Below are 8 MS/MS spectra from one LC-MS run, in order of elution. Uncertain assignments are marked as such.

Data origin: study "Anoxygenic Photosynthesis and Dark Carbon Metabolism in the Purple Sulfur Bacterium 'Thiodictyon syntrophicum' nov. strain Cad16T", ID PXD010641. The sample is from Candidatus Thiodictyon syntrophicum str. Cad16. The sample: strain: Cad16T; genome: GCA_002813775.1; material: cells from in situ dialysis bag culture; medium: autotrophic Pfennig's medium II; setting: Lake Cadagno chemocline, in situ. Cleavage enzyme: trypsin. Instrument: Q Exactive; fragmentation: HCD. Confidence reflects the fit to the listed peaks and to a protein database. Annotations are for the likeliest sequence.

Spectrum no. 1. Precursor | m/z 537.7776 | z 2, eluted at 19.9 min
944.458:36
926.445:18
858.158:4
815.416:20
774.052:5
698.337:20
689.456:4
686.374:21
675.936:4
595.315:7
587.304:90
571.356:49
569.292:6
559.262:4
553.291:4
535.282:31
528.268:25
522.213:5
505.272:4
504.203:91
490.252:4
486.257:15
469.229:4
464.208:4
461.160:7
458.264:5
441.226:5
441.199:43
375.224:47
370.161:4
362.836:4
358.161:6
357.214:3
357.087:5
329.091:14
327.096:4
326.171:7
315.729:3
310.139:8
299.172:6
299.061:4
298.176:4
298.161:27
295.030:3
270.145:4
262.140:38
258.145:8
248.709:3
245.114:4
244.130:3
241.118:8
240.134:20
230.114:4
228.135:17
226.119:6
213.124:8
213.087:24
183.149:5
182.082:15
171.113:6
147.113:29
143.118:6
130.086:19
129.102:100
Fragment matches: [(147.113, "y1 +K"), (262.140, "y2 +D"), (375.224, "y3 +L"), (490.252, "y4 +D"), (587.304, "y5 +P"), (686.374, "y6 +V"), (815.416, "y7 +E"), (944.458, "y8 +E"), (258.145, "b2 +KE"), (486.257, "b4 +EV"), (698.337, "b6 +PD"), (926.445, "b8 +LD"), (129.102, "y1-H2O"), (130.086, "y1-NH3"), (244.130, "y2-H2O"), (245.114, "y2-NH3"), (357.214, "y3-H2O"), (569.292, "y5-H2O"), (240.134, "b2-H2O"), (241.118, "b2-NH3"), (370.161, "b3-NH3"), (469.229, "b4-NH3"), (458.264, "a4"), (528.268, "prec-NH3++"), (213.087, "PD internal"), (326.171, "EVP internal"), (358.161, "EEV internal"), (441.199, "EVPD internal")]
Best match: KEEVPDLDK selected as M+2
How sure: 0.90
Runners-up: none
Chemical formula: C46H77N11O18
Intensity explained: 62%
Organism: Candidatus Thiodictyon
Observed mass: 1073.541 Da (M+2 peak)

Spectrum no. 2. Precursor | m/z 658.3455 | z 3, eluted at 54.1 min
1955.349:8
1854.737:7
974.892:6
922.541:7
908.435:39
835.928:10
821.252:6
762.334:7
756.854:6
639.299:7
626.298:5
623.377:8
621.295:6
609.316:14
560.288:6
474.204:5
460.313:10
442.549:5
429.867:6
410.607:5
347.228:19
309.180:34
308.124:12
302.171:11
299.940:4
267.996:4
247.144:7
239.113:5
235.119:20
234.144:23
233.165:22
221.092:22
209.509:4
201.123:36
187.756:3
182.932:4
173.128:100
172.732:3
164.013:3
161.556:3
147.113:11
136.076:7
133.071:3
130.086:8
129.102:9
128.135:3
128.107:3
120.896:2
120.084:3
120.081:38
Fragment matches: [(147.113, "y1 +K"), (234.144, "y2 +S"), (347.228, "y3 +L"), (460.313, "y4 +I"), (623.377, "y5 +Y"), (835.928, "y14++"), (201.123, "b2 +SI"), (302.171, "b3 +T"), (756.854, "b13++"), (129.102, "y1-H2O"), (130.086, "y1-NH3"), (173.128, "a2"), (235.119, "PH internal"), (239.113, "HT internal"), (120.081, "immonium F"), (136.076, "immonium Y")]
Best match: SITPHTHFEAEVYILSK selected as M+1
How sure: 0.99
Runners-up: none
Chemical formula: C91H138N22O27
Intensity explained: 53%
Organism: Candidatus Thiodictyon
Observed mass: 1972.015 Da (M+1 peak)

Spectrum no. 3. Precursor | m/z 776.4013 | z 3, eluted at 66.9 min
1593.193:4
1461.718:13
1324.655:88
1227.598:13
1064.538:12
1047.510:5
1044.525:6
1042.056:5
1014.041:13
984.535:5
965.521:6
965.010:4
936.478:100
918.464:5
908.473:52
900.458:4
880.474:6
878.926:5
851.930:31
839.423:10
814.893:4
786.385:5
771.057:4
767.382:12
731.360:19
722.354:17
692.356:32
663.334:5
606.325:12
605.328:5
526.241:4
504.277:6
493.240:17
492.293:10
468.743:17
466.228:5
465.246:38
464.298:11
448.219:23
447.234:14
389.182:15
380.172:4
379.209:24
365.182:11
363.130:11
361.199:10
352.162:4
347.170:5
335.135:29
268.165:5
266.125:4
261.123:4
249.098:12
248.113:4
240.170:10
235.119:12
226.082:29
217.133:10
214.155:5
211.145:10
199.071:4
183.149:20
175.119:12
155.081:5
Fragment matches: [(175.119, "y1 +R"), (504.277, "y4 +TVE"), (605.328, "y5 +T"), (692.356, "y6 +S"), (839.423, "y7 +F"), (936.478, "y8 +P"), (468.743, "y8++"), (1064.538, "y9 +Q"), (1227.598, "y10 +Y"), (1324.655, "y11 +P"), (1461.718, "y12 +H"), (731.360, "y12++"), (851.930, "y14++ +LQ"), (908.473, "y15++ +L"), (965.010, "y16++ +I"), (1042.056, "y18++ +GP"), (918.464, "y8-H2O"), (1047.510, "y9-NH3"), (722.354, "y12-H2O++"), (786.385, "y13-H2O++"), (226.082, "b2-H2O"), (493.240, "b5-H2O"), (606.325, "b6-H2O"), (984.535, "b9-H2O"), (155.081, "GP internal"), (183.149, "PI-CO internal"), (211.145, "PI internal"), (235.119, "HP internal"), (261.123, "PY internal"), (266.125, "QH internal"), (268.165, "GPI internal"), (379.209, "LQH internal"), (389.182, "PYQ internal"), (492.293, "LLQH internal"), (526.241, "QHPY internal")]
Best match: ENGPILLQHPYQPFSTTVER selected as M+1
How sure: 0.99
Runners-up: none
Chemical formula: C105H160N28O32
Intensity explained: 69%
Organism: Candidatus Thiodictyon
Observed mass: 2326.182 Da (M+1 peak)

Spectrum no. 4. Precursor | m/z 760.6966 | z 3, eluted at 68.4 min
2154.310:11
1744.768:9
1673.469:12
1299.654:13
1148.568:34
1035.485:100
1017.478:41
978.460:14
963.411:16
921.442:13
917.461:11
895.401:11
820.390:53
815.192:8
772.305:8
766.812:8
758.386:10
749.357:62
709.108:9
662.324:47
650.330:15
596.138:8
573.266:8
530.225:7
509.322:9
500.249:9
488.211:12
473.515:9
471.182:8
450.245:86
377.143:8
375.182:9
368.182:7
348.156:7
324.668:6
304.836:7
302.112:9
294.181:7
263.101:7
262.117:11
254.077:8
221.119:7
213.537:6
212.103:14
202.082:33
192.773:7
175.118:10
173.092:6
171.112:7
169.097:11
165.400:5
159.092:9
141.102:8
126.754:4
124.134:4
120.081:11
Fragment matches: [(175.118, "y1 +R"), (450.245, "y4 +GFA"), (662.324, "y6 +PD"), (749.357, "y7 +S"), (375.182, "y7++"), (820.390, "y8 +A"), (921.442, "y9 +T"), (978.460, "y10 +G"), (1035.485, "y11 +G"), (1148.568, "y12 +L"), (202.082, "b2 +SN"), (488.211, "b5 +SQA"), (963.411, "b9"), (1017.478, "y11-H2O"), (471.182, "b5-NH3"), (141.102, "PA-CO internal"), (169.097, "PA internal"), (171.112, "AV internal"), (173.092, "TA internal"), (212.103, "NP internal"), (262.117, "FN internal"), (263.101, "DF internal"), (377.143, "DFN internal"), (120.081, "immonium F")]
Best match: SNSQAVDFNPALGGTASPDGFAR selected as M+1
How sure: 0.99
Runners-up: none
Chemical formula: C97H147N29O35
Intensity explained: 70%
Organism: Candidatus Thiodictyon
Observed mass: 2279.068 Da (M+1 peak)

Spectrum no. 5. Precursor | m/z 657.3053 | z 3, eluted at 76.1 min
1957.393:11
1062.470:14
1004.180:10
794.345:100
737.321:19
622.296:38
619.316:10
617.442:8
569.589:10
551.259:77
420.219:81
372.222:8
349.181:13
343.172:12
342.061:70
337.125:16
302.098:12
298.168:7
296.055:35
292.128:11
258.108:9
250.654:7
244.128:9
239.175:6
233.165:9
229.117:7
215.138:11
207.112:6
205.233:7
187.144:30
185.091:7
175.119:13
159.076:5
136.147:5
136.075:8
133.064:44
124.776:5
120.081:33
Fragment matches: [(175.119, "y1 +R"), (349.181, "y3 +SS"), (420.219, "y4 +A"), (551.259, "y5 +M"), (622.296, "y6 +A"), (737.321, "y7 +D"), (794.345, "y8 +G"), (1062.470, "b10"), (159.076, "AS internal"), (229.117, "DL internal"), (258.108, "GEA internal"), (292.128, "YQ internal"), (302.098, "ADD internal"), (136.075, "immonium Y")]
Best match: LGEAYQVADDLGDAMASSR selected as M+1
How sure: 0.90
Runners-up: none
Chemical formula: C81H129N23O32S
Intensity explained: 52%
Organism: Candidatus Thiodictyon
Observed mass: 1968.894 Da (M+1 peak)

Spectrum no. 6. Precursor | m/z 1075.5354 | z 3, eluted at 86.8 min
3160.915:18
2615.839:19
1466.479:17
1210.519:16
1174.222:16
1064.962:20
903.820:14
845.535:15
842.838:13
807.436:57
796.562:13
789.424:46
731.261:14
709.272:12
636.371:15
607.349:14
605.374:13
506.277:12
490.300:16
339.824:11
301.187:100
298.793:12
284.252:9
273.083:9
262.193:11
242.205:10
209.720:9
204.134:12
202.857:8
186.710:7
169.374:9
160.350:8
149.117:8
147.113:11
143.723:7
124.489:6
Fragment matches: [(147.113, "y1 +K"), (204.134, "y2 +G"), (301.187, "y3 +P"), (807.436, "b8"), (607.349, "b12++"), (789.424, "b8-H2O"), (636.371, "PPLVTQ internal")]
Best match: VELAGHSIPPLVTQIADGENGGVM(ox)MNEFPGK selected as M+1
How sure: 0.30
Runners-up: VELAGHSIPPLVTQIADGENGGVMM(ox)NEFPGK selected as M+1 (0.25)
Positional isomers that this scan does not fully resolve.
Observed mass: 3223.584 Da (M+1 peak)

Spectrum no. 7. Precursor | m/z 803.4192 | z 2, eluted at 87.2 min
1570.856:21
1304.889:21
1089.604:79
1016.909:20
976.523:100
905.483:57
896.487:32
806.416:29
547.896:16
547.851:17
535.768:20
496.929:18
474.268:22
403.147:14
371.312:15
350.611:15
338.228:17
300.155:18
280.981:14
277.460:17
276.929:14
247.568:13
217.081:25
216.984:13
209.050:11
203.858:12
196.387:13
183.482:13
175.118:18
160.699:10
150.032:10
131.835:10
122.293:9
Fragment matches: [(175.118, "y1 +R"), (474.268, "y4 +IGE"), (806.416, "y7 +NFA"), (905.483, "y8 +V"), (976.523, "y9 +A"), (1089.604, "y10 +L"), (217.081, "b2 +SE"), (403.147, "b4 +AD"), (300.155, "ADL internal")]
Best match: SEADLLAVNFAIGER selected as M+1
How sure: 0.99
Runners-up: none
Chemical formula: C70H113N19O24
Intensity explained: 49%
Organism: Candidatus Thiodictyon
Observed mass: 1604.824 Da (M+1 peak)

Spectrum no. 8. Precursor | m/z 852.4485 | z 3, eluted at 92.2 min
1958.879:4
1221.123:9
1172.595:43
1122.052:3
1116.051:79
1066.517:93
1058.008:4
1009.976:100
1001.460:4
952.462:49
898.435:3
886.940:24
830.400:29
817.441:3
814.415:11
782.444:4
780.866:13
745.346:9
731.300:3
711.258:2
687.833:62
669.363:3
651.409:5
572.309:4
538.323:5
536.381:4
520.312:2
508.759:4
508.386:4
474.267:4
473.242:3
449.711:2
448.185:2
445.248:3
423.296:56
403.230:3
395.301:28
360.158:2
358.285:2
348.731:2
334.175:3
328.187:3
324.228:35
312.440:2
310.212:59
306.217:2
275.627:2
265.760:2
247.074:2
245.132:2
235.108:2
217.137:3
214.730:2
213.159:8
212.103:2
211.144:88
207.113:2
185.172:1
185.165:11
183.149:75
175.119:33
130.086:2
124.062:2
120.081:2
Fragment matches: [(175.119, "y1 +R"), (403.230, "y3 +LD"), (474.267, "y4 +A"), (508.759, "y8++"), (687.833, "y11++ +TQE"), (745.346, "y12++ +D"), (780.866, "y13++ +A"), (830.400, "y14++ +V"), (886.940, "y15++ +I"), (952.462, "y16++ +M"), (1009.976, "y17++ +D"), (1066.517, "y18++ +I"), (1116.051, "y19++ +V"), (1172.595, "y20++ +I"), (1221.123, "y21++ +P"), (814.415, "y21+++"), (211.144, "b2 +LP"), (324.228, "b3 +I"), (423.296, "b4 +V"), (536.381, "b5 +I"), (651.409, "b6 +D"), (782.444, "b7 +M"), (1001.460, "y17-NH3++"), (1058.008, "y18-NH3++"), (306.217, "b3-H2O"), (183.149, "a2"), (395.301, "a4"), (508.386, "a5"), (185.165, "IV-CO internal"), (213.159, "IV internal"), (217.137, "MI-CO internal"), (245.132, "MI internal"), (247.074, "DM internal"), (310.212, "PIV internal"), (328.187, "VID internal"), (360.158, "IDM internal"), (473.242, "IDMI internal"), (538.323, "PIVID internal"), (669.363, "PIVIDM internal")]
Best match: LPIVIDMIVADTQEERQEALDR selected as M+1
How sure: 0.99
Runners-up: none
Chemical formula: C109H184N30O38S
Intensity explained: 94%
Organism: Candidatus Thiodictyon
Observed mass: 2554.324 Da (M+1 peak)